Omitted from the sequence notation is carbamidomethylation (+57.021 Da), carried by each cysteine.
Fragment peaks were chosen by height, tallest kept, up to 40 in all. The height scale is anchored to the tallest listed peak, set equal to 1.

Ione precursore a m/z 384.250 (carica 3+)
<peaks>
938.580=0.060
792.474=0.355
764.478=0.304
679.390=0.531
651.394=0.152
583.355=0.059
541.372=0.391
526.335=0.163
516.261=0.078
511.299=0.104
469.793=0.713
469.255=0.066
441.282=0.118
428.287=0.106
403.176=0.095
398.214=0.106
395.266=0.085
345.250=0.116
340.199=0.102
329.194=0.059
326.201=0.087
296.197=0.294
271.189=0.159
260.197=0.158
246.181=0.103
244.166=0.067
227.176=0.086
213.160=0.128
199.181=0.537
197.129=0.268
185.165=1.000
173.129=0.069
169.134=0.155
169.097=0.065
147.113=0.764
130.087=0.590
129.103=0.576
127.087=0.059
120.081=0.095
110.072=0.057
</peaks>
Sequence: VIGPSRIPAIK [secure, 99%]
Modified residues: none; Formula: C53H95N15O13; Theoretical neutral mass: 1149.7234 Da; Share of listed intensity explained: 57%; Bonds covered: 7 of 10; From protein: Cytochrome P450 2E1 (CYP2E1, P05181); Residues: 332-342; Species: Homo sapiens; Measured neutral mass: 1149.728 Da; Residues whose order the peaks leave open: P4-R6, P8-A9
Marked peaks: 147.113 [y1], 260.197 [y2], 428.287 [y4], 541.372 [y5], 271.189 [y5(2+)], 441.282 [y8(2+)], 938.580 [y9], 469.793 [y9(2+)], 526.335 [y10(2+)], 213.160 [b2], 129.103 [y1-18], 130.087 [y1-17], 185.165 [a2], 169.097 [int(PA)], 395.266 [int(IPAI)], 398.214 [int(GPSR)]

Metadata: Biological source: Homo sapiens. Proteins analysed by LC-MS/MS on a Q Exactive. Conditions of this sample: method: Q Exactive, LC-MS/MS. For digestion, trypsin was used. Fragmentation mode: HCD.